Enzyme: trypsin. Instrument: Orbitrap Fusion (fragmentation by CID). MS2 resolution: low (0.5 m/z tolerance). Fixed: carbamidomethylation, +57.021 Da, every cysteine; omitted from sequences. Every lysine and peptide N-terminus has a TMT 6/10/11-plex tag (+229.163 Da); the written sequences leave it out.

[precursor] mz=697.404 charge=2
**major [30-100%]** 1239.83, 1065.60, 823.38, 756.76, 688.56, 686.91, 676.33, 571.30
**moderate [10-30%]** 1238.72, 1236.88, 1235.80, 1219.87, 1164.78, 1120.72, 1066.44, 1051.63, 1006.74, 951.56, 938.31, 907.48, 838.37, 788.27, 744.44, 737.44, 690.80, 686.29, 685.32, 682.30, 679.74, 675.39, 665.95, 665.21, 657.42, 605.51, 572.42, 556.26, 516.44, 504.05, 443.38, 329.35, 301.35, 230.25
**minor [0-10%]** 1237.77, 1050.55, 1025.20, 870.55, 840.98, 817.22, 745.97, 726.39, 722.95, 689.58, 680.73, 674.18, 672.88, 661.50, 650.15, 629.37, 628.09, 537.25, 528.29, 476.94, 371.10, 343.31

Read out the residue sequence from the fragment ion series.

Since the precursor at m/z 697.404 has charge 2+, its neutral mass is 1392.793 Da.

y-ion ladder, read starting at the C-terminus, from H2O plus a proton (19.018):
y 737.44: +718.42 = an open gap
y 838.37: +100.93 = T
y 951.56: +113.19 = L/I
y 1065.60: +114.04 = N
Gap between the last y ion and the whole peptide (MH+): 328.20 = V with the terminal +229.16

b series, N-terminal residue first, counted from a proton (1.007):
b1 329.35: +328.34 = V with the terminal +229.16
b2 443.38: +114.03 = N
b3 556.26: +112.88 = L/I
b4 657.42: +101.16 = T
b5 744.44: +87.02 = S
b6 907.48: +163.04 = Y
b7 1006.74: +99.26 = V
b8 1120.72: +113.98 = N
b9 1219.87: +99.15 = V
Last b ion to whole peptide (MH+, less water): 155.92 = R

For the matched peptide, VNLTSYVNVR, the calculated mass is 1392.793 Da. The mass differences alone cannot distinguish L from I.

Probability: 99%
Annotation:
- y6, 737.44
- y7, 838.37
- y8, 951.56
- y9, 1065.60
- b1, 329.35
- b2, 443.38
- b3, 556.26
- b4, 657.42
- b5, 744.44
- b6, 907.48
- b7, 1006.74
- b8, 1120.72
- b9, 1219.87
- b5-H2O, 726.39
- a1, 301.35
- a3, 528.29
- a4, 629.37
- precursor-H2O++, 688.56
- y9 isotope, 1066.44